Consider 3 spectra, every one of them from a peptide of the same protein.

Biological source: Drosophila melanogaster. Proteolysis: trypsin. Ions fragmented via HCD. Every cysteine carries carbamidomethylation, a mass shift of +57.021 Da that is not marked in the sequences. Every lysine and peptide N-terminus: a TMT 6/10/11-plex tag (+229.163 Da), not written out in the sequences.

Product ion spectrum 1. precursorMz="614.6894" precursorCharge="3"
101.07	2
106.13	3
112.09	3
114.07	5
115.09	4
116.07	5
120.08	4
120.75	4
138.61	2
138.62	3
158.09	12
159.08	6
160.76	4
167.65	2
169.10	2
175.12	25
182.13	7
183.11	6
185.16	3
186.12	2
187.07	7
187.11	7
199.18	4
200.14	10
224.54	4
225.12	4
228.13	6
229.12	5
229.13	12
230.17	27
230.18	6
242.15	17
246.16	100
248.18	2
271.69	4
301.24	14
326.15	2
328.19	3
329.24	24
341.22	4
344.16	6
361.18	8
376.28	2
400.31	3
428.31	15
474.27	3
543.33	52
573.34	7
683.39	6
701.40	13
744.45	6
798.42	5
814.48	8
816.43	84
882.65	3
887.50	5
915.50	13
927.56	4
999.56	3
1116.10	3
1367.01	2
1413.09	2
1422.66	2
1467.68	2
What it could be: {"VVDASDVLLQVLDAR": 0.99}
Ions assigned:
101.07	2 <imm(Q)>
106.13	3 <unknown>
112.09	3 <imm(R-17)>
114.07	5 <unknown>
115.09	4 <unknown>
116.07	5 <unknown>
120.08	4 <unknown>
120.75	4 <unknown>
138.61	2 <unknown>
138.62	3 <unknown>
158.09	12 <y1-17>
159.08	6 <internal-AS>
160.76	4 <unknown>
167.65	2 <unknown>
169.10	2 <unknown>
175.12	25 <y1>
182.13	7 <unknown>
183.11	6 <unknown>
185.16	3 <unknown>
186.12	2 <unknown>
187.07	7 <internal-DA>
187.11	7 <unknown>
199.18	4 <unknown>
200.14	10 <internal-QV-28>
224.54	4 <unknown>
225.12	4 <unknown>
228.13	6 <internal-QV>
229.12	5 <internal-LD>
229.13	12 <y2-17>
230.17	27 <cleaved tag>
230.18	6 <unknown>
242.15	17 <internal-LQ>
246.16	100 <y2>
248.18	2 <unknown>
271.69	4 <unknown>
301.24	14 <a1>
326.15	2 <unknown>
328.19	3 <internal-DVL>
329.24	24 <b1>
341.22	4 <internal-LQV>
344.16	6 <y3-17>
361.18	8 <y3>
376.28	2 <unknown>
400.31	3 <a2>
428.31	15 <b2>
474.27	3 <y4>
543.33	52 <b3>
573.34	7 <y5>
683.39	6 <b5-18>
701.40	13 <b5>
744.45	6 <unknown>
798.42	5 <b6-18>
814.48	8 <y7>
816.43	84 <b6>
882.65	3 <unknown>
887.50	5 <a7>
915.50	13 <b7>
927.56	4 <y8>
999.56	3 <unknown>
1116.10	3 <unknown>
1367.01	2 <unknown>
1413.09	2 <unknown>
1422.66	2 <unknown>
1467.68	2 <unknown>

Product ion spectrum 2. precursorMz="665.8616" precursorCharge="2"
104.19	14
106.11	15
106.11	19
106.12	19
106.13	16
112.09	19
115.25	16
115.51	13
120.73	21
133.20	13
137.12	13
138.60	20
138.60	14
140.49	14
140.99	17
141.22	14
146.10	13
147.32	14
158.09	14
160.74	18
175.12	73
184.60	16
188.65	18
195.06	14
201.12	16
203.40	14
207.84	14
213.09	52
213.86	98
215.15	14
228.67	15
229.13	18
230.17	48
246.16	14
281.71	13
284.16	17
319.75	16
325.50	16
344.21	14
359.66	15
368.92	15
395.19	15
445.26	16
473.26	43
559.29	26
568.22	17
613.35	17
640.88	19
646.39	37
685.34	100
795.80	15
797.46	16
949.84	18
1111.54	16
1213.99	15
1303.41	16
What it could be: {"GGEPDVTVTAR": 0.98}
Ions assigned:
104.19	14 <unknown>
106.11	15 <unknown>
106.11	19 <unknown>
106.12	19 <unknown>
106.13	16 <unknown>
112.09	19 <imm(R-17)>
115.25	16 <unknown>
115.51	13 <unknown>
120.73	21 <unknown>
133.20	13 <unknown>
137.12	13 <unknown>
138.60	20 <unknown>
138.60	14 <unknown>
140.49	14 <unknown>
140.99	17 <unknown>
141.22	14 <unknown>
146.10	13 <unknown>
147.32	14 <unknown>
158.09	14 <y1-17>
160.74	18 <unknown>
175.12	73 <y1>
184.60	16 <unknown>
188.65	18 <unknown>
195.06	14 <unknown>
201.12	16 <unknown>
203.40	14 <unknown>
207.84	14 <unknown>
213.09	52 <unknown>
213.86	98 <unknown>
215.15	14 <unknown>
228.67	15 <unknown>
229.13	18 <y2-17>
230.17	48 <cleaved tag>
246.16	14 <y2>
281.71	13 <unknown>
284.16	17 <unknown>
319.75	16 <unknown>
325.50	16 <unknown>
344.21	14 <b2>
359.66	15 <unknown>
368.92	15 <unknown>
395.19	15 <unknown>
445.26	16 <a3>
473.26	43 <b3>
559.29	26 <unknown>
568.22	17 <unknown>
613.35	17 <unknown>
640.88	19 <unknown>
646.39	37 <y6>
685.34	100 <b5>
795.80	15 <unknown>
797.46	16 <unknown>
949.84	18 <unknown>
1111.54	16 <unknown>
1213.99	15 <unknown>
1303.41	16 <unknown>

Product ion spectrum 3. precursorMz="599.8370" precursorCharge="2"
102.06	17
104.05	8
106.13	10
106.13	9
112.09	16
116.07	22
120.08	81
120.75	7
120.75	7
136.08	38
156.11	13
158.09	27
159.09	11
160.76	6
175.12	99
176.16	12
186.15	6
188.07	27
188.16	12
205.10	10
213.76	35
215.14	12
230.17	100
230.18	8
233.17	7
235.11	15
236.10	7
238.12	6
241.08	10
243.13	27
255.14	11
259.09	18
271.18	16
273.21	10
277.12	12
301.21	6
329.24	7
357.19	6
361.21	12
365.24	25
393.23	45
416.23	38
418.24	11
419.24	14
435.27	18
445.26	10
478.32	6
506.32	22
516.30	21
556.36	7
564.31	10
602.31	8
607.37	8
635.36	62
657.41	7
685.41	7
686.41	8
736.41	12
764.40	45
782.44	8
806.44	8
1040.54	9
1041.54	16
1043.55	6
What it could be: {"YIEEFLR": 0.99}
Ions assigned:
102.06	17 <imm(E)>
104.05	8 <unknown>
106.13	10 <unknown>
106.13	9 <unknown>
112.09	16 <imm(R-17)>
116.07	22 <unknown>
120.08	81 <imm(F)>
120.75	7 <unknown>
120.75	7 <unknown>
136.08	38 <imm(Y)>
156.11	13 <unknown>
158.09	27 <y1-17>
159.09	11 <unknown>
160.76	6 <unknown>
175.12	99 <y1>
176.16	12 <unknown>
186.15	6 <unknown>
188.07	27 <unknown>
188.16	12 <unknown>
205.10	10 <unknown>
213.76	35 <unknown>
215.14	12 <internal-IE-28>
230.17	100 <cleaved tag>
230.18	8 <unknown>
233.17	7 <unknown>
235.11	15 <unknown>
236.10	7 <unknown>
238.12	6 <unknown>
241.08	10 <internal-EE-18>
243.13	27 <internal-IE>
255.14	11 <unknown>
259.09	18 <internal-EE>
271.18	16 <y2-17>
273.21	10 <unknown>
277.12	12 <internal-EF>
301.21	6 <unknown>
329.24	7 <unknown>
357.19	6 <unknown>
361.21	12 <unknown>
365.24	25 <a1>
393.23	45 <b1>
416.23	38 <unknown>
418.24	11 <y3-17>
419.24	14 <unknown>
435.27	18 <y3>
445.26	10 <unknown>
478.32	6 <a2>
506.32	22 <b2>
516.30	21 <unknown>
556.36	7 <unknown>
564.31	10 <y4>
602.31	8 <unknown>
607.37	8 <a3>
635.36	62 <b3>
657.41	7 <unknown>
685.41	7 <unknown>
686.41	8 <unknown>
736.41	12 <a4>
764.40	45 <b4>
782.44	8 <unknown>
806.44	8 <y6>
1040.54	9 <unknown>
1041.54	16 <unknown>
1043.55	6 <unknown>

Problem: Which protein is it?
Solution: Nucleolar GTP-binding protein 2 (Ns2, Q7JXU4).

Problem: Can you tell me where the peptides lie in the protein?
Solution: VVDASDVLLQVLDAR (218-232), YIEEFLR (241-247), GGEPDVTVTAR (440-450).

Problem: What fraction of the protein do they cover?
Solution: Covered residues: 33/674 (5%).